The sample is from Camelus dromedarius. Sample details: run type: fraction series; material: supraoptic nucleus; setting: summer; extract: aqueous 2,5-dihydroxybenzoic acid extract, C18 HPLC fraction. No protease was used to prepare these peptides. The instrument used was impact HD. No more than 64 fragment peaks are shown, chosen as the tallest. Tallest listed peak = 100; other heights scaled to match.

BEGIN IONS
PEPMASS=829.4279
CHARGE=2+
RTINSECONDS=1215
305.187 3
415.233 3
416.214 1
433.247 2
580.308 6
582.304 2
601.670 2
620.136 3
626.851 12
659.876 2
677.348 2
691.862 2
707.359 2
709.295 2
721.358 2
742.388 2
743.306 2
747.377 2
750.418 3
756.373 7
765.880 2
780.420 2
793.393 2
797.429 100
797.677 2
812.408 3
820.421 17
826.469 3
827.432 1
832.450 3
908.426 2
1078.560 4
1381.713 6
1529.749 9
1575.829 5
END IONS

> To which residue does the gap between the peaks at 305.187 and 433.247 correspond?
Peak-to-peak difference 128.060; matches glutamine (Q), residue mass 128.059.

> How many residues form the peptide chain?
14 residues long.

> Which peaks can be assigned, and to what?
y3+ +SAK: 305.187
y4+ +Q: 433.247
y5+ +F: 580.308
y7+ +GI: 750.418
y11++: 626.851
y12+ +E: 1381.713
b5+: 709.295
b7+ +KA: 908.426
b9+ +GI: 1078.560
b11++ +FQ: 677.348
b13++ +SA: 756.373
y4-H2O+: 415.233
y4-NH3+: 416.214
b13-H2O++: 747.377
p-CH4SO++: 797.429
p-H2O++: 820.421

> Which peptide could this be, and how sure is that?
FEEM[Oxidation]RKAGIFQSAK (99%)

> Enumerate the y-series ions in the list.
y3, y4, y5, y7, y11 and y12.

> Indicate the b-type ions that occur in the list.
b5, b7, b9, b11 and b13.